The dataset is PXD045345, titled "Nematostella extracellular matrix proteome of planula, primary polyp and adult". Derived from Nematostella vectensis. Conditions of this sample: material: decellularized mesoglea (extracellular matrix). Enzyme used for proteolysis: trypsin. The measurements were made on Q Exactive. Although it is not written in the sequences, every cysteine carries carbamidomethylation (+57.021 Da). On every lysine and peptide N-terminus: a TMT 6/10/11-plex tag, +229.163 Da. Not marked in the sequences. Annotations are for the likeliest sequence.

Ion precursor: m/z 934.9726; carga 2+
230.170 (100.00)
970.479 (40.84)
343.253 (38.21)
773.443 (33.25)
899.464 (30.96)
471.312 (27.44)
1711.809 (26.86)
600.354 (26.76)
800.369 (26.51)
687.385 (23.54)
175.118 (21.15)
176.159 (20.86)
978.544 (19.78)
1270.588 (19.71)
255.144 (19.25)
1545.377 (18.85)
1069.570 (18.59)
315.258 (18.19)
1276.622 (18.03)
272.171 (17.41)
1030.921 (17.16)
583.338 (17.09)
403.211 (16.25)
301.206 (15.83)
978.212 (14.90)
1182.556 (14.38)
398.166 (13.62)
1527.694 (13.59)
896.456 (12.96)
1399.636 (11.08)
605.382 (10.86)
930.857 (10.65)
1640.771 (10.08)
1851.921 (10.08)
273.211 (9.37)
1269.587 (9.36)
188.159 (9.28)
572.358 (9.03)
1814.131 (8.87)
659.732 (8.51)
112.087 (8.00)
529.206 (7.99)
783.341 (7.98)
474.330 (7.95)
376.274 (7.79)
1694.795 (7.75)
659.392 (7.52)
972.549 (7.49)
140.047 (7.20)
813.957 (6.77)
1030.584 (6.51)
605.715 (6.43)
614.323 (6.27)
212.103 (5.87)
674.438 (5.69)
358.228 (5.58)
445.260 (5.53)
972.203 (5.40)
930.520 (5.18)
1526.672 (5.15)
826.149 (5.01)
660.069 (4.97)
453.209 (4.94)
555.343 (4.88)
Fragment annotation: y1 = 175.118, y2 = 272.171, y3 = 403.211, y7 = 800.369, y9 = 970.479, y11 = 1182.556, y12 = 1269.587, b1 = 343.253, b2 = 471.312, b3 = 600.354, b4 = 687.385, b6 = 899.464, b8 = 1069.570, y2-NH3 = 255.144, y7-NH3 = 783.341, a1 = 315.258, a3 = 572.358, a4 = 659.392, PN internal = 212.103, PNGE internal = 398.166, PNGEM internal = 529.206, R-NH3 immonium = 112.087, whole tag = 230.170
Peptide candidates:
  LQESPDAVPNGEMPR (99%)
Chemical formula: C76[13C]4H130N21[15N]O27S
Calculated monoisotopic mass: 1867.9301 Da
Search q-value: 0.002
Source protein: DNA replication licensing factor MCM5 (NEMVEDRAFT_v1g238608, A7RIT1)
Taxon: Nematostella vectensis